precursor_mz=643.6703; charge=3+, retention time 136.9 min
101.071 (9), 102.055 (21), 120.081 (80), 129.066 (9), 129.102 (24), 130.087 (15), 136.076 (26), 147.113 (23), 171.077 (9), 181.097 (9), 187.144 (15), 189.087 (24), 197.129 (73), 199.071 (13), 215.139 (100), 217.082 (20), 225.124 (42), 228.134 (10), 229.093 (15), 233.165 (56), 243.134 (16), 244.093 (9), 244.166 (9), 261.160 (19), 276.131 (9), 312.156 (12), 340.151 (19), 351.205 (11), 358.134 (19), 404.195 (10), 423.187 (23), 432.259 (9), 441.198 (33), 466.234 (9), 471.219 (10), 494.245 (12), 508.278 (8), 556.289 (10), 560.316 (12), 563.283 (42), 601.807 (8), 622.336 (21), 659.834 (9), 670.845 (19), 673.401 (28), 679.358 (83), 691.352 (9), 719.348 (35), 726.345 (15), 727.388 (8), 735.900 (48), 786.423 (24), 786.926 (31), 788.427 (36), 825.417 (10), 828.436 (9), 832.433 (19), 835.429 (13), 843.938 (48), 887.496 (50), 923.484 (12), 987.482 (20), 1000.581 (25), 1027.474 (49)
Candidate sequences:
1. ELDTLNNEIVDLQREK | 99%
PTMs: none | Formula: C81H137N23O31 | Error: +2.1 ppm | Intensity explained: 58% | Cleavages seen: 12 of 15 | Species: Homo sapiens | Precursor neutral mass: 1927.989 Da | Residues whose order the peaks leave open: E1-L2, N7-E8, R14-E15
Fragment matches:
  101.071 Imm-Q
  102.055 a1
  129.102 y1-H2O
  130.087 y1-NH3
  147.113 y1
  189.087 internal DT-CO
  199.071 internal DT-H2O
  215.139 a2
  217.082 internal DT
  225.124 b2-H2O
  228.134 internal LN
  229.093 internal NN
  243.134 b2
  244.093 internal NE
  340.151 b3-H2O
  358.134 internal NNE
  432.259 y3
  441.198 b4-H2O
  471.219 internal LNNE
  560.316 y4
  622.336 y10²⁺
  670.845 y11-NH3²⁺
  673.401 y5
  679.358 y11²⁺
  727.388 y12-NH3²⁺
  735.900 y12²⁺
  786.423 y13²⁺
  786.926 y13²⁺+i
  788.427 y6
  835.429 y14-NH3²⁺
  843.938 y14²⁺
  887.496 y7
  1000.581 y8

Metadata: organism=Homo sapiens. The sample was digested using trypsin. The method of fragmentation was HCD.